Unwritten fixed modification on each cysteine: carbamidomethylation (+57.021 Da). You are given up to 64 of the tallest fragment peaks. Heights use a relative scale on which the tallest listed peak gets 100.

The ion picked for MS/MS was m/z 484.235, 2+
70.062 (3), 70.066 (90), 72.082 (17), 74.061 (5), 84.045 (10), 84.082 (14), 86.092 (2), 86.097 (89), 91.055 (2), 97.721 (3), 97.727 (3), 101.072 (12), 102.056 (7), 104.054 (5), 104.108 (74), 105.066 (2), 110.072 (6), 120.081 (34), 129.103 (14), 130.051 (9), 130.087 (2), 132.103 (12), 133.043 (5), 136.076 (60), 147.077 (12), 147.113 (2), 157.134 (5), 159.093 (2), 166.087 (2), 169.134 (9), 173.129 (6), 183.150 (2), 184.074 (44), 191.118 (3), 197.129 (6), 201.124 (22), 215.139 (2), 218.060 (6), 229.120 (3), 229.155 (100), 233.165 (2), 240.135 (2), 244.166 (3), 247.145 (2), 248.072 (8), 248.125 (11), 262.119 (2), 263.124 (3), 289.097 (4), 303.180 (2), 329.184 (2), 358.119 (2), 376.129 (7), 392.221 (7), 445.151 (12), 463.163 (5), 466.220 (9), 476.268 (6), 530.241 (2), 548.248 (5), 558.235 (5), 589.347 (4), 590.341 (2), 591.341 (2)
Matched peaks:
229.155: y2
70.066: imm(P)
86.097: imm(L/I)
136.076: imm(Y)
201.124: int(SI)
445.151: b4-H2O
132.103: y1
101.072: imm(Q)
84.045: imm(Q-NH3)
248.072: b2
392.221: y3
376.129: b3
173.129: int(SI-CO)
463.163: b4
558.235: b5-H2O
133.043: imm(C(cam))
289.097: int(CQ)
329.184: int(QSI)
358.119: b3-H2O
Best candidate: SCQSIYPL (98%)
Modified residues: only the fixed ones | Calculated monoisotopic mass: 966.4481 Da | Explained intensity: 56% | Protein: Small ribosomal subunit protein eS1 (v1g242621, A7S3J7) | Taxon: Nematostella vectensis | Neutral mass: 966.455 Da | Residues whose order the peaks leave open: S1-C2

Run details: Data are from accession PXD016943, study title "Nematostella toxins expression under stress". The biological source of the sample is Nematostella vectensis. Sample conditions: material: whole polyps (3 females pooled); strain: North Carolina population; treatment: control (20 °C, normal conditions). The digest was prepared with trypsin. The mass spectrometer used was Q Exactive, with HCD as the fragmentation method.